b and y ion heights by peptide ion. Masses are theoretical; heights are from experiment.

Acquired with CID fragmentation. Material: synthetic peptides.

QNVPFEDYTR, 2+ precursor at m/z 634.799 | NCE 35
```text
927.4207 | 100 y7
464.2140 | 90 y7^2
342.1534 | 20 y5^2
342.1772 | 20 b3
243.1088 | 8 b2
554.2569 | 8 y4
683.2995 | 8 y5
1026.4891 | 7 y8
439.2299 | 5 y3
830.3679 | 5 y6
513.7482 | 5 y8^2
276.1666 | 2 y2
715.3409 | 1 b6
586.2984 | 1 b5
1094.4789 | 1 b9
993.4312 | 1 b8
1140.5320 | 1 y9
415.6876 | 1 y6^2
```

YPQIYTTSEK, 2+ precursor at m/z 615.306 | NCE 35
```text
533.7744 | 100 y9^2
728.3461 | 46 y6
969.4888 | 32 y8
841.4302 | 31 y7
565.2828 | 13 y5
502.2660 | 12 b4
464.2351 | 7 y4
1066.5415 | 6 y9
389.1819 | 6 b3
261.1234 | 6 b2
485.2480 | 5 y8^2
363.1874 | 3 y3
665.3293 | 3 b5
364.6767 | 2 y6^2
1083.4993 | 2 b9
766.3770 | 1 b6
867.4247 | 1 b7
276.1554 | 1 y2
954.4567 | 1 b8
283.1450 | 1 y5^2
421.2187 | 1 y7^2
```

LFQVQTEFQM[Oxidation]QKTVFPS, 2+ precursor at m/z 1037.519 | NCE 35
```text
1724.8677 | 100 b14
1871.9360 | 44 b15
350.1711 | 42 y3
813.4033 | 20 b13^2
993.5040 | 14 b8
1396.6566 | 14 b11
846.4356 | 12 b7
806.4407 | 11 y7
1121.5626 | 11 b9
984.9980 | 10 b16^2
953.4761 | 10 y8
1268.5980 | 10 b10
1228.6030 | 9 y10
678.3821 | 7 y6
1625.7992 | 7 b13
616.3453 | 6 b5
679.3265 | 6 y11^2
1524.7516 | 6 b12
389.2183 | 6 b3
717.3930 | 6 b6
488.2867 | 5 b4
1357.6456 | 5 y11
1458.6934 | 4 y12
762.8794 | 4 b12^2
1081.5347 | 3 y9
907.4431 | 3 y15^2
550.2871 | 2 y5
449.2395 | 2 y4
843.4138 | 2 y14^2
1685.8203 | 1 y14
980.9773 | 1 y16^2
477.2417 | 1 y8^2
729.8503 | 1 y12^2
541.2710 | 1 y9^2
1813.8789 | 1 y15
```